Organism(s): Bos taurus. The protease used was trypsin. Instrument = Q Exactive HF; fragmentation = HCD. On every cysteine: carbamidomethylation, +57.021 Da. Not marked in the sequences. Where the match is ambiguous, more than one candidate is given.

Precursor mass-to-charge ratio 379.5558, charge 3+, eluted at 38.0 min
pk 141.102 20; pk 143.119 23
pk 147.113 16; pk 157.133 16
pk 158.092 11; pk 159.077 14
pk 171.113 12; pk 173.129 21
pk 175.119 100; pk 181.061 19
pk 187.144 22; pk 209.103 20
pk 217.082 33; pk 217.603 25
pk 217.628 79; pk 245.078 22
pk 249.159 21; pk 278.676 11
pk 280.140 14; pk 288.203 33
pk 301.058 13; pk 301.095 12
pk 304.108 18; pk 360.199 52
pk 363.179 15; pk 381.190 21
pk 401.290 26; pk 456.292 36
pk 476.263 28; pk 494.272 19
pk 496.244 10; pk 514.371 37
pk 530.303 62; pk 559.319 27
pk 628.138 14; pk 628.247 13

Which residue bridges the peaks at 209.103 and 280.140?
The spacing comes out at 71.037. That corresponds to alanine (A), residue mass 71.037.

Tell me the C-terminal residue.
Arginine, i.e. R.

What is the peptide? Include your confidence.
- AHATLLGLANR (prob. 0.99)

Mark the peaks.
158.092: y1-NH3; 175.119: y1; 209.103: b2; 280.140: b3; 360.199: y3; 363.179: b4-H2O; 381.190: b4; 476.263: b5-H2O; 494.272: b5; 530.303: y5

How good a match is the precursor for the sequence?
Taking 379.5560 as the calculated m/z, the error equals -0.5 ppm.

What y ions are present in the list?
y1, y3 and y5.

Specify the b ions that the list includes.
b2, b3, b4 and b5.